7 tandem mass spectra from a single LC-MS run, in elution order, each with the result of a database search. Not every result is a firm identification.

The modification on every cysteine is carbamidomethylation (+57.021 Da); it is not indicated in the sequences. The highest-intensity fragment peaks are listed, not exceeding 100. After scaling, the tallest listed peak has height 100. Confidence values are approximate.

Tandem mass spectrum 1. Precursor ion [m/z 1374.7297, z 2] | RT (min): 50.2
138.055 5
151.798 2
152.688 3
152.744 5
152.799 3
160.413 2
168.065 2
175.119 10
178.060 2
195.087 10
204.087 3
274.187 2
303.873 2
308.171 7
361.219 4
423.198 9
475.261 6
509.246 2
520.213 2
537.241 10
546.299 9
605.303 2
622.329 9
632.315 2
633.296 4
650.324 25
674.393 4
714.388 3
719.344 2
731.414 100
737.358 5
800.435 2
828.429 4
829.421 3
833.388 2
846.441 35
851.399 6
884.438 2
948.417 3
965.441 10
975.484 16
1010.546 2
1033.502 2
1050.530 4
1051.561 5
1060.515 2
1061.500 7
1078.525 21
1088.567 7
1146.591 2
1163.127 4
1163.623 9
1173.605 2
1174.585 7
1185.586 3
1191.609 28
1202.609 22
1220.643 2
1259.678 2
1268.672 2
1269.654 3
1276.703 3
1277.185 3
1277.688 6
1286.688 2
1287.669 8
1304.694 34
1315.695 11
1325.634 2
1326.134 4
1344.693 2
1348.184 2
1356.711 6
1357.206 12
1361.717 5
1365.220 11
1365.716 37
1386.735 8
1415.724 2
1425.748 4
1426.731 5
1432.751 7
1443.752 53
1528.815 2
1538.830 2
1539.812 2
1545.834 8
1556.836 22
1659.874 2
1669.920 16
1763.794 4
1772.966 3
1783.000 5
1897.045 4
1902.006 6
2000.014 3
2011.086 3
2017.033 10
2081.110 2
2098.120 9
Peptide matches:
* GHLDNISNNLLIGAINIEN(+0.98)GKANSVR picked at isotope +1: 90%
Species: Homo sapiens
Residues the ladder does not order: G1-H2
Fragment matches: y1 at 175.119, y2 at 274.187, y3 at 361.219, y4 at 475.261, y5 at 546.299, y6 at 674.393, y7 at 731.414, y8 at 846.441, y9 at 975.484, y10 at 1088.567, y11 at 1202.609, y12 at 1315.695, y13 at 1386.735, y14 at 1443.752, y15 at 1556.836, y16 at 1669.920, y17 at 1783.000, y18 at 1897.045, y19 at 2011.086, y20 at 2098.120, y22++ at 1163.127, y23++ at 1220.643, y24++ at 1277.185, b2 at 195.087, b3 at 308.171, b4 at 423.198, b5 at 537.241, b6 at 650.324, b7 at 737.358, b8 at 851.399, b9 at 965.441, b10 at 1078.525, b11 at 1191.609, b12 at 1304.694, b13 at 1361.717, b14 at 1432.751, b15 at 1545.834, b16 at 1659.874, b17 at 1772.966, b18 at 1902.006, b19 at 2017.033, y7-NH3 at 714.388, y8-H2O at 828.429, y8-NH3 at 829.421, y11-NH3 at 1185.586, y14-H2O at 1425.748, y14-NH3 at 1426.731, y15-H2O at 1538.830, y15-NH3 at 1539.812, y20-NH3 at 2081.110, y24-NH3++ at 1268.672, b5-NH3 at 520.213, b6-H2O at 632.315, b6-NH3 at 633.296, b7-H2O at 719.344, b8-H2O at 833.388, b9-NH3 at 948.417, b10-H2O at 1060.515, b10-NH3 at 1061.500, b11-H2O at 1173.605, b11-NH3 at 1174.585, b12-H2O at 1286.688, b12-NH3 at 1287.669, b13-NH3 at 1344.693, b14-NH3 at 1415.724, b15-NH3 at 1528.815, b19-NH3 at 2000.014, a5 at 509.246, a6 at 622.329, a10 at 1050.530, a12 at 1276.703, precursor-H2O++ at 1365.220, precursor-NH3++ at 1365.716, y22++ M+1 at 1163.623, y24++ M+1 at 1277.688

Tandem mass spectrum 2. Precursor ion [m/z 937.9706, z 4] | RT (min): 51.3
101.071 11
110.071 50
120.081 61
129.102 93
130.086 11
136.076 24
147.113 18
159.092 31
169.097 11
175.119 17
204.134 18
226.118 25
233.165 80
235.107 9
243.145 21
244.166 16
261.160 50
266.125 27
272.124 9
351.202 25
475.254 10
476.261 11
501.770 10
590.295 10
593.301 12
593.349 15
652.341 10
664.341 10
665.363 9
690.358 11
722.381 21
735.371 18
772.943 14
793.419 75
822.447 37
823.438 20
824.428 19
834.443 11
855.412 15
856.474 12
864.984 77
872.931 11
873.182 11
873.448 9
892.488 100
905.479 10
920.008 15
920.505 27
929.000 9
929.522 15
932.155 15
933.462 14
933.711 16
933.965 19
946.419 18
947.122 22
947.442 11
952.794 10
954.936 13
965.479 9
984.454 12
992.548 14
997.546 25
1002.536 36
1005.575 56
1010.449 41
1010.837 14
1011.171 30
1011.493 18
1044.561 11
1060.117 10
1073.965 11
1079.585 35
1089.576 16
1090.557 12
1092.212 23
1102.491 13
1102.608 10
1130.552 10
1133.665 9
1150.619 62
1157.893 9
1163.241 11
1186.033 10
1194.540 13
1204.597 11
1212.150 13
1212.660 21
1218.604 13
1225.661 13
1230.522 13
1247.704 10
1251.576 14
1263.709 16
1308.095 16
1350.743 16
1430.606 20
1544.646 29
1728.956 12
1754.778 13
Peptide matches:
* FIVDGWHEMDAENPLHQPSPSLNKLVAENKFGK picked at isotope +1: 99%
Species: Homo sapiens
Residues the ladder does not order: F1-I2, V3-D4, G5-W6, M9-D10, A11-E12, P14-L15, P18-S19, P20-S21, E28-K30
Fragment matches: y1 at 147.113, y2 at 204.134, y3 at 351.202, y6 at 722.381, y7 at 793.419, y8 at 892.488, y9 at 1005.575, y10 at 1133.665, y11 at 1247.704, y14++ at 772.943, y16 at 1728.956, y16++ at 864.984, y18++ at 997.546, y18+++ at 665.363, y20++ at 1102.608, y27+++ at 1010.837, y31+++ at 1163.241, b2 at 261.160, b4 at 475.254, b7 at 855.412, b8 at 984.454, b10 at 1230.522, b12 at 1430.606, b13 at 1544.646, b15 at 1754.778, b16++ at 946.419, b17++ at 1010.449, b19++ at 1102.491, b21++ at 1194.540, b23++ at 1308.095, b25+++ at 952.794, y1-H2O at 129.102, y1-NH3 at 130.086, y16-NH3++ at 856.474, y17-H2O++ at 920.008, y17-NH3++ at 920.505, y21-H2O++ at 1150.619, b2-H2O at 243.145, b21-NH3++ at 1186.033, a2 at 233.165, precursor-NH3++++ at 933.462, int. QP at 226.118, int. HQ at 266.125, int. VDG at 272.124, int. PLHQ at 476.261, immonium Q at 101.071, immonium H at 110.071, immonium F at 120.081, immonium W at 159.092, precursor-NH3++++ M+1 at 933.711, precursor-NH3++++ M+2 at 933.965, y27+++ M+1 at 1011.171

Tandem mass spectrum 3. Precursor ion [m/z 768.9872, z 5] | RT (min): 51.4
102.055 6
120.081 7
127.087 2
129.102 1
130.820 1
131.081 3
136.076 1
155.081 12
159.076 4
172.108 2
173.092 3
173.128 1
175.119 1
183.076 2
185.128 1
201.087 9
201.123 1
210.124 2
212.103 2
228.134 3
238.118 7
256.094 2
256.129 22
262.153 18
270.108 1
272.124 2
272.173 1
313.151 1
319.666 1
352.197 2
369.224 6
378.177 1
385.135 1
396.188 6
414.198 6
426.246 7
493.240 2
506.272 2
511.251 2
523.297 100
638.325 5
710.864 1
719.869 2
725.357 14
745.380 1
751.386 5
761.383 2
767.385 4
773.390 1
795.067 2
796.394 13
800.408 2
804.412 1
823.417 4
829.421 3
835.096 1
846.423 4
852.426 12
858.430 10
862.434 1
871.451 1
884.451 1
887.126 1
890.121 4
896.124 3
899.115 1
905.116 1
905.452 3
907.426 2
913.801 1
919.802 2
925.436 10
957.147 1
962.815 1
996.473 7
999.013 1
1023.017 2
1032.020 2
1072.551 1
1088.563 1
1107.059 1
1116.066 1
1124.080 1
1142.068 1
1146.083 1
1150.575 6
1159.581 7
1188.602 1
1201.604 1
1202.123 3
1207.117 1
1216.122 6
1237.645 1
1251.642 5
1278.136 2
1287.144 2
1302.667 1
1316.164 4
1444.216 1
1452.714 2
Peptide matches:
* ASPGTPGTPELRPTFSPAFSRPSAFSSLAEASDPGPPR picked at isotope +1: 90%
Species: Homo sapiens
Residues the ladder does not order: A1-S2, G7-P22, S23-L28
Fragment matches: y1 at 175.119, y2 at 272.173, y3 at 369.224, y4 at 426.246, y5 at 523.297, y5++ at 262.153, y6 at 638.325, y6++ at 319.666, y7 at 725.357, y8 at 796.394, y9 at 925.436, y10 at 996.473, b2 at 159.076, b3 at 256.129, b4 at 313.151, b5 at 414.198, b6 at 511.251, b22+++ at 751.386, y3-NH3 at 352.197, y5-NH3 at 506.272, y9-H2O at 907.426, b3-H2O at 238.118, b5-H2O at 396.188, b6-H2O at 493.240, a2 at 131.081, a3 at 228.134, int. PG-CO at 127.087, int. PG at 155.081, int. AE-CO at 173.092, int. SL-CO at 173.128, int. AE-H2O at 183.076, int. LA at 185.128, int. AE at 201.087, int. SL at 201.123, int. DPG at 270.108, int. AEA at 272.124, immonium E at 102.055, immonium F at 120.081

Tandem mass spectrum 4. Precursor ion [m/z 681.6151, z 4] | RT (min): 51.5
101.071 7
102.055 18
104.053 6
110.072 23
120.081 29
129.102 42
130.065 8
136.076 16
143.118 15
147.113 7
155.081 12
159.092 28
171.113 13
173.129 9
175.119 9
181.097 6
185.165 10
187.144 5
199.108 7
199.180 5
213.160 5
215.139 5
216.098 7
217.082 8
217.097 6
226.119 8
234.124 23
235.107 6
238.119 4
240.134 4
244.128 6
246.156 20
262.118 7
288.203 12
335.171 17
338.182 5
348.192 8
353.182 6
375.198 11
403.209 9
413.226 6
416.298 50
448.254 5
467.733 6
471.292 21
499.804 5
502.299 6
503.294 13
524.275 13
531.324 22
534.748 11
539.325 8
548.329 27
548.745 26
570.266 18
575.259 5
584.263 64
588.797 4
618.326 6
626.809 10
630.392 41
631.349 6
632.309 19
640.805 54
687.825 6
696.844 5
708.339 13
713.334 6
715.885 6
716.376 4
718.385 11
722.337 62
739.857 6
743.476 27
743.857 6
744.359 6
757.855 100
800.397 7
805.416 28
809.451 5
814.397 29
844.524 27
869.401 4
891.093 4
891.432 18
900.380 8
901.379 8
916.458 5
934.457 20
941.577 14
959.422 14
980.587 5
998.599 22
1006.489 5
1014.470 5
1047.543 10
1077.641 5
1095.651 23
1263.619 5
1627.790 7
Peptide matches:
* GLEDCRLDHALYALPGPTIVDLRK picked at isotope +1: 99%
Species: Homo sapiens
Residues the ladder does not order: G1-L2, E3-D8, L22-R23
Fragment matches: y1 at 147.113, y3 at 416.298, y4 at 531.324, y5 at 630.392, y6 at 743.476, y7 at 844.524, y8 at 941.577, y8++ at 471.292, y9 at 998.599, y9++ at 499.804, y10 at 1095.651, y10++ at 548.329, b2 at 171.113, b8 at 959.422, b9++ at 548.745, b10++ at 584.263, b11++ at 640.805, b12++ at 722.337, b13++ at 757.855, b14 at 1627.790, b14++ at 814.397, b16++ at 891.432, y1-H2O at 129.102, y9-H2O at 980.587, y10-H2O at 1077.641, y10-H2O++ at 539.325, b10-H2O++ at 575.259, b12-H2O++ at 713.334, a2 at 143.118, int. PG at 155.081, int. PT-H2O at 181.097, int. IV-CO at 185.165, int. TI-CO at 187.144, int. PT at 199.108, int. IV at 213.160, int. TI at 215.139, int. YA at 235.107, int. ALY at 348.192, int. PGPT at 353.182, immonium E at 102.055, immonium H at 110.072, immonium Y at 136.076

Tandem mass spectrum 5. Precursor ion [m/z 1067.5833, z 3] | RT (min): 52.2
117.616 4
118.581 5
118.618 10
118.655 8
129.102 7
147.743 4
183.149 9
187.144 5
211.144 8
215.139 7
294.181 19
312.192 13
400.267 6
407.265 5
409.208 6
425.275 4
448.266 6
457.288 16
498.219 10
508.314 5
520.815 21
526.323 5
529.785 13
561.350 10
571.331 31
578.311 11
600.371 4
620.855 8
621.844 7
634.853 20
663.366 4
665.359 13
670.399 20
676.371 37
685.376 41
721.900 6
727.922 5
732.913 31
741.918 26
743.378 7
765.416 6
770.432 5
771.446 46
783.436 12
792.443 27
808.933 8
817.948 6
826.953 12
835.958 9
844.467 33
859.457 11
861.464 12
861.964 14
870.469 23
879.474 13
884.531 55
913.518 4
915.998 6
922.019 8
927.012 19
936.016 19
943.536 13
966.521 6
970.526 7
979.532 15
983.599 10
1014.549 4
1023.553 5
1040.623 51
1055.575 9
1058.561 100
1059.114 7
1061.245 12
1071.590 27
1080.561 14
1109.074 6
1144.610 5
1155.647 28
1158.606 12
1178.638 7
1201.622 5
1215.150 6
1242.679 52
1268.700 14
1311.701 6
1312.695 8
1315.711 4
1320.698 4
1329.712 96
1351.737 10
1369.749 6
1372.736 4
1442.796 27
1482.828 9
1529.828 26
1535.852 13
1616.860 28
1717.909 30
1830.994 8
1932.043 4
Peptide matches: not identified

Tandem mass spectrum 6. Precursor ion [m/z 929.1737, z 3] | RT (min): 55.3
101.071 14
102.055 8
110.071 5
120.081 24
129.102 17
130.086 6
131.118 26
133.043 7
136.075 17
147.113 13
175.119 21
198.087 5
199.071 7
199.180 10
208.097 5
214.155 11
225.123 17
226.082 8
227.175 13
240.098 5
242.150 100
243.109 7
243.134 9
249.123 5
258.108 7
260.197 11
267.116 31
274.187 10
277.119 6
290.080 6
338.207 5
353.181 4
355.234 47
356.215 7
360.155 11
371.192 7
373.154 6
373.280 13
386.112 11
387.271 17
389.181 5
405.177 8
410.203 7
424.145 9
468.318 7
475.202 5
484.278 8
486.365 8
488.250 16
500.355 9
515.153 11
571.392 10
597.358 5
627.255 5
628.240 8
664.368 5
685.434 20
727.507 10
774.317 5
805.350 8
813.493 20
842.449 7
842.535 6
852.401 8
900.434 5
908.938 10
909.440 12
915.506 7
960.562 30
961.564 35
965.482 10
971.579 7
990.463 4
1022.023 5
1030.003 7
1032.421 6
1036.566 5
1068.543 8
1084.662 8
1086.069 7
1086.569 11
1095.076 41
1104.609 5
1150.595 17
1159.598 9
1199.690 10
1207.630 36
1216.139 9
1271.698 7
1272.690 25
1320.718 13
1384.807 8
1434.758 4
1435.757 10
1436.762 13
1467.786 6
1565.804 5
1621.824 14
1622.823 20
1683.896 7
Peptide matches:
* LQLLEPFDKW(+15.99)DGKDLEDLQILIK: 70%
Fragment matches: y1 at 147.113, y2 at 260.197, y3 at 373.280, y4 at 486.365, y6 at 727.507, y7 at 842.535, y8 at 971.579, y9 at 1084.662, y10 at 1199.690, y12 at 1384.807, y15++ at 915.506, y18++ at 1095.076, y19++ at 1159.598, y20++ at 1216.139, y21++ at 1272.690, b2 at 242.150, b3 at 355.234, b4 at 468.318, b5 at 597.358, b17++ at 1030.003, y1-H2O at 129.102, y1-NH3 at 130.086, y14-H2O at 1683.896, y14-H2O++ at 842.449, y18-H2O++ at 1086.069, y18-NH3++ at 1086.569, y20-NH3++ at 1207.630, b2-NH3 at 225.123, b3-NH3 at 338.207, a2 at 214.155, int. LL-CO at 199.180, int. LL at 227.175, int. LE at 243.134, int. PFD at 360.155, int. QLLE at 484.278, int. PFDK at 488.250, int. PFDKW(+15.99)D at 805.350, immonium Q at 101.071, immonium E at 102.055, immonium F at 120.081

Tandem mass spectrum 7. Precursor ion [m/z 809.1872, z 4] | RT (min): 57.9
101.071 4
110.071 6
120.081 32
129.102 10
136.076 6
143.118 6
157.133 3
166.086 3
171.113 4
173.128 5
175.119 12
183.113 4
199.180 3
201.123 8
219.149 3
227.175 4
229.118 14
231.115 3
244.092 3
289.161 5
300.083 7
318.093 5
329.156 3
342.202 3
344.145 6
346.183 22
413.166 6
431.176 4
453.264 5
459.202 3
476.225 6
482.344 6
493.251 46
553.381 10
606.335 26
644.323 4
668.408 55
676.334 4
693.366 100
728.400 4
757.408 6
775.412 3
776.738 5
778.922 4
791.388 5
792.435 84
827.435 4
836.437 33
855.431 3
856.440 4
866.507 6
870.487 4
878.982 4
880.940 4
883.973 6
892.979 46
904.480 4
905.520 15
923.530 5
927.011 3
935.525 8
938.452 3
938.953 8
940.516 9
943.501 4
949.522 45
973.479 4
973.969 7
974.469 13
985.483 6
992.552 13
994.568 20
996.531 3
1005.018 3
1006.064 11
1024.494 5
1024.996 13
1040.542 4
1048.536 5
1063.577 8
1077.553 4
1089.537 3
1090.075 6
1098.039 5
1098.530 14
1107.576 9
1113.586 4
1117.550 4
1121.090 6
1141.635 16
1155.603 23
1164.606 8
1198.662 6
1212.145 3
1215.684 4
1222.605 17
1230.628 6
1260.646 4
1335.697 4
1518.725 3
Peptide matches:
* VRLLADPTGAFGKETDLLLDDSLVSIFGNR picked at isotope +1: 99%
Species: Homo sapiens
Residues the ladder does not order: V1-L4, P7-T8, K13-E14
Fragment matches: y1 at 175.119, y2 at 289.161, y3 at 346.183, y4 at 493.251, y5 at 606.335, y6 at 693.366, y7 at 792.435, y8 at 905.520, y8++ at 453.264, y9 at 992.552, y10 at 1107.576, y11 at 1222.605, y12 at 1335.697, y21++ at 1155.603, b4 at 482.344, b5 at 553.381, b6 at 668.408, b8 at 866.507, b9 at 923.530, b10 at 994.568, b11 at 1141.635, b12 at 1198.662, b14++ at 728.400, b15++ at 778.922, b16++ at 836.437, b17++ at 892.979, b18++ at 949.522, b19++ at 1006.064, b20++ at 1063.577, b21++ at 1121.090, b22++ at 1164.606, b22+++ at 776.738, y3-NH3 at 329.156, y4-NH3 at 476.225, y6-NH3 at 676.334, y7-NH3 at 775.412, b2-NH3++ at 120.081, b16-H2O++ at 827.435, b17-H2O++ at 883.973, b18-H2O++ at 940.516, b23-H2O++ at 1212.145, int. SL-CO at 173.128, int. SL-H2O at 183.113, int. LL-CO at 199.180, int. SL at 201.123, int. LL at 227.175, int. DL at 229.118, int. DDS-H2O at 300.083, int. DDS at 318.093, int. DLL at 342.202, int. LDD at 344.145, int. LDDS at 431.176

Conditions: Taxon: Homo sapiens. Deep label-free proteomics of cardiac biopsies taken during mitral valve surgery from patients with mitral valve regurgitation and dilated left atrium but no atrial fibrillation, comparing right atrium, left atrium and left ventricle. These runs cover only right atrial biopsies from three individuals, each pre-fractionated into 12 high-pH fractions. The sample: material: right atrium biopsy; clinical group: mitral valve regurgitation; fraction: 5. The digest was prepared with trypsin. Instrument: Q Exactive (fragmentation by HCD).